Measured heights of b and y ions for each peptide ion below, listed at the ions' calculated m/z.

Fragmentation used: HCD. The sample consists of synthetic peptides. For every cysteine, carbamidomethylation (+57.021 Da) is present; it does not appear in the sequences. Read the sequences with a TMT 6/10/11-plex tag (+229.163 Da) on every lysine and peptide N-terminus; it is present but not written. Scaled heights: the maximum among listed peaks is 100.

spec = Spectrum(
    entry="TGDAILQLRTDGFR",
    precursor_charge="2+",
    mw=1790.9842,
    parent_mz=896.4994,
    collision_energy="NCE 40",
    mz_array=[175.119,322.187,331.218,379.209,388.239,494.236,503.266,574.303,595.283,599.361,645.370,687.387,707.399,800.472,809.444,928.530,1041.614,1289.732,1413.790],
    intensity_array=[48,4,17,100,7,5,91,42,8,3,18,40,15,25,7,21,5,3,11],
    assignment=["y1","y2","b1","y3","b2","y4","b3","b4","y5","b9^2","y11^2","b5","b11^2","b6","b13^2","b7","b8","y11","b11"]
)

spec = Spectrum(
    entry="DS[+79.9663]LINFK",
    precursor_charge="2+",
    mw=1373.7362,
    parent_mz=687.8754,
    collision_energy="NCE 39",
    mz_array=[345.197,376.276,512.195,523.344,637.387,738.364,750.471,852.407,863.555,1030.554],
    intensity_array=[100,87,11,49,74,6,30,4,23,5],
    assignment=["b1","y1","b2","y2","y3","b4","y4","b5","y5","y6"]
)

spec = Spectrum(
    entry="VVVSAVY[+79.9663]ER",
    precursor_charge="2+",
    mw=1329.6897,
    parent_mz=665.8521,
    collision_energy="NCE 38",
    mz_array=[175.119,304.162,329.239,428.307,527.375,547.191,614.407,646.260,685.445,717.297,784.513,804.329,903.397,1002.466,1027.543,1156.585],
    intensity_array=[78,12,100,53,29,7,19,7,32,10,21,24,23,44,5,10],
    assignment=["y1","y2","b1","b2","b3","y3","b4","y4","b5","y5","b6","y6","y7","y8","b7","b8"]
)

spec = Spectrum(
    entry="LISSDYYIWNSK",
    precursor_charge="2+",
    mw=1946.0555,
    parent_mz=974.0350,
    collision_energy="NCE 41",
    mz_array=[343.254,376.276,456.338,463.308,543.370,577.351,630.402,745.429,763.430,908.493,1039.577,1071.556,1184.640],
    intensity_array=[100,42,38,29,11,19,7,73,23,33,4,28,7],
    assignment=["b1","y1","b2","y2","b3","y3","b4","b5","y4","b6","y6","b7","b8"]
)

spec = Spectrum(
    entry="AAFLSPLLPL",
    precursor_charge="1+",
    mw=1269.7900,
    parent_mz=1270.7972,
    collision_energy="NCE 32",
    mz_array=[229.155,301.207,372.244,519.313,632.397,719.429,929.566,1042.650,1139.703],
    intensity_array=[25,20,37,76,68,100,85,52,23],
    assignment=["y2","b1","b2","b3","b4","b5","b7","b8","b9"]
)

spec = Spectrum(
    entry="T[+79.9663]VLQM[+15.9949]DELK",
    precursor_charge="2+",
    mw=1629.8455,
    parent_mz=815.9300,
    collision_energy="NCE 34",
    mz_array=[376.276,411.184,489.360,510.253,618.402,623.337,733.429,751.395,880.465,1008.523,1013.458,1121.607,1220.676],
    intensity_array=[100,62,51,14,90,28,42,18,15,13,4,12,8],
    assignment=["y1","b1","y2","b2","y3","b3","y4","b4","y5","y6","b6","y7","y8"]
)

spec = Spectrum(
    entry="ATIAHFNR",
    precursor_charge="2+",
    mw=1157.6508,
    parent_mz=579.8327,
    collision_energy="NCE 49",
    mz_array=[175.119,287.148,289.162,301.207,362.221,402.255,436.230,515.339,573.289,586.376,644.326,723.435,757.410,858.458],
    intensity_array=[51,2,10,36,6,74,14,74,8,100,8,3,3,5],
    assignment=["y1","y4^2","y2","b1","b5^2","b2","y3","b3","y4","b4","y5","b5","y6","y7"]
)

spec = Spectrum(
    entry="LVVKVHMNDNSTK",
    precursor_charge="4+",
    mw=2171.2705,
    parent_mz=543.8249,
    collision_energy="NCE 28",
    mz_array=[376.276,378.930,422.610,449.828,460.625,477.323,498.967,499.362,519.758,536.981,564.355,565.992,567.892,633.412,678.398,747.947,793.425,907.468],
    intensity_array=[62,38,25,25,50,62,100,50,12,75,50,38,100,12,38,12,12,25],
    assignment=["y1","b6^3","b7^3","b4^2","b8^3","y2","b9^3","b5^2","y7^2","b10^3","y3","b11^3","b6^2","b7^2","y4","b9^2","y5","y6"]
)